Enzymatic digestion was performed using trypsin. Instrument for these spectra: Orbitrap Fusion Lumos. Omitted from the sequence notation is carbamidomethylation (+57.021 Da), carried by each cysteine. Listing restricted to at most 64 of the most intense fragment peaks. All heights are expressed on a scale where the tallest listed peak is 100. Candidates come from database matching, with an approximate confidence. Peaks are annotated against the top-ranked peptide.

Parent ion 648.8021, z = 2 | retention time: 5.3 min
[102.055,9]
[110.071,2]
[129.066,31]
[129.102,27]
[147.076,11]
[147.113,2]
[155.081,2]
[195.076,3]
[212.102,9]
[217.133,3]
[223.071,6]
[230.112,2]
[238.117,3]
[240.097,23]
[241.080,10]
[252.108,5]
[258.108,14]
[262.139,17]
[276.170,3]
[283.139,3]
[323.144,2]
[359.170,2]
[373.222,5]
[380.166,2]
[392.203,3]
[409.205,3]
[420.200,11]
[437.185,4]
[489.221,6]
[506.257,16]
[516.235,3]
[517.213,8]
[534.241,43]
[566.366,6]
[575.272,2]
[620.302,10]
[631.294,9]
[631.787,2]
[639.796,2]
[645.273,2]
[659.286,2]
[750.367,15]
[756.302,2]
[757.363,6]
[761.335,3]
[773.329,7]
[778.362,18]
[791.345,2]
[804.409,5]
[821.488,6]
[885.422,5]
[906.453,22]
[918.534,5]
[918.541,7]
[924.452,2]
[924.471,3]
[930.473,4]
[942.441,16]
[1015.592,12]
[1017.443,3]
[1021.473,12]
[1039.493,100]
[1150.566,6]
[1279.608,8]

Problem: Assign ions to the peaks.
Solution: 262.139 [y2 +KD], 409.205 [y3 +F], 506.257 [y4 +P], 620.302 [y5 +N], 757.363 [y6 +H], 885.422 [y8 +GA], 942.441 [y9 +G], 1039.493 [y10 +P], 258.108 [b2 +EQ], 791.345 [b8], 1021.473 [y10-H2O], 575.272 [y11-H2O(2+)], 240.097 [b2-H2O], 241.080 [b2-NH3], 659.286 [b7-H2O], 773.329 [b8-H2O], 1017.443 [b10-H2O], 102.055 [a1], 230.112 [a2], 639.796 [precursor-H2O(2+)], 129.066 [int(GA)], 155.081 [int(PG)], 212.102 [int(NP)], 252.108 [int(HN)], 276.170 [int(FK)], 283.139 [int(QPG)], 323.144 [int(AHN)], 359.170 [int(NPF)], 373.222 [int(PFK)], 380.166 [int(GAHN)], 420.200 [int(AHNP)], 534.241 [int(PGGAHN)], 110.071 [imm H]

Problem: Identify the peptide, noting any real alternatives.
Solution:
  EQPGGAHNPFKD: 99%

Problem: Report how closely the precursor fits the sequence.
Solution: Calc. m/z 648.8020, error +0.1 ppm.

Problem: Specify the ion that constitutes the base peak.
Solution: Assignment for m/z 1039.493: y10, i.e. the last 10 residues (PGGAHNPFKD), charge 1+.

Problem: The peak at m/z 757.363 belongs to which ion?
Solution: That peak, m/z 757.363, is y6: the last 6 residues (HNPFKD), charge 1+.

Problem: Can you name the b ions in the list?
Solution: b2 and b8.